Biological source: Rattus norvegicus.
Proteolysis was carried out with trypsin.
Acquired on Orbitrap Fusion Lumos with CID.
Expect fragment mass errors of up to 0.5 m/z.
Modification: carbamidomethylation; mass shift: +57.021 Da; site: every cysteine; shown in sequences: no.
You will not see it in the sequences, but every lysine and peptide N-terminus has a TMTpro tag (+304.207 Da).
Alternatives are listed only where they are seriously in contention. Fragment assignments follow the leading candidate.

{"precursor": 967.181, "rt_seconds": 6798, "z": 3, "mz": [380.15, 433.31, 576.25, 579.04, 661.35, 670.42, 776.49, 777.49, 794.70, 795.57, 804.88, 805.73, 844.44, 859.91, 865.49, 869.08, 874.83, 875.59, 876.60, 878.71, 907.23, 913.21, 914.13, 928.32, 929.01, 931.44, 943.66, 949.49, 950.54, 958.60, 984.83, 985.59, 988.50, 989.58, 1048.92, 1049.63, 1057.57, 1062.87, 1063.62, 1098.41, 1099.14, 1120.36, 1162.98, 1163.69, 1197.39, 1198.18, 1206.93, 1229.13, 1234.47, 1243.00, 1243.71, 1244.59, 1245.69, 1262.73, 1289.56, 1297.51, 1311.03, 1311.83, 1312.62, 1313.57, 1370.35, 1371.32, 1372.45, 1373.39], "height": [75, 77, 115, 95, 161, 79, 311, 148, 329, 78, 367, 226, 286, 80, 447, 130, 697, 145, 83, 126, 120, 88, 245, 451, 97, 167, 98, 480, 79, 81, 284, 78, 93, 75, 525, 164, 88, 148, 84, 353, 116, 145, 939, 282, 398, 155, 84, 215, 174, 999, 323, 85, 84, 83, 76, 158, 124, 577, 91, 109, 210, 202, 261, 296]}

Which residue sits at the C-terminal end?
Y (tyrosine).

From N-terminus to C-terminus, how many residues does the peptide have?
23 residues in total.

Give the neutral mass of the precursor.
The calculation (m/z − 1.00728) × 3 returns 2898.521 Da.

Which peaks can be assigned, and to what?
576.25 y4, 913.21 y16(2+), 1062.87 y19(2+), 1120.36 y20(2+), 433.31 b1, 661.35 b3, 776.49 b4, 988.50 b6, 794.70 b12(2+), 878.71 b14(2+), 928.32 b15(2+), 984.83 b16(2+), 1048.92 b17(2+), 1098.41 b18(2+), 1162.98 b19(2+), 1243.00 b20(2+), 874.83 b21(3+), 1057.57 b7-H2O, 777.49 b4 iso1, 989.58 b6 iso1

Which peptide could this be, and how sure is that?
QIDDVLSVASVRPAVLQVECHPY
Reliability: 0.99

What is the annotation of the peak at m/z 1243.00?
The ion at m/z 1243.00 is b20(2+), corresponding to the first 20 residues (QIDDVLSVASVRPAVLQVEC), charge 2+.

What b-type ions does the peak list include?
b1, b3, b4, b6, b12, b14, b15, b16, b17, b18, b19, b20 and b21.

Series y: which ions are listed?
y4, y16, y19 and y20.

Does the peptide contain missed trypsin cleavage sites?
No, none.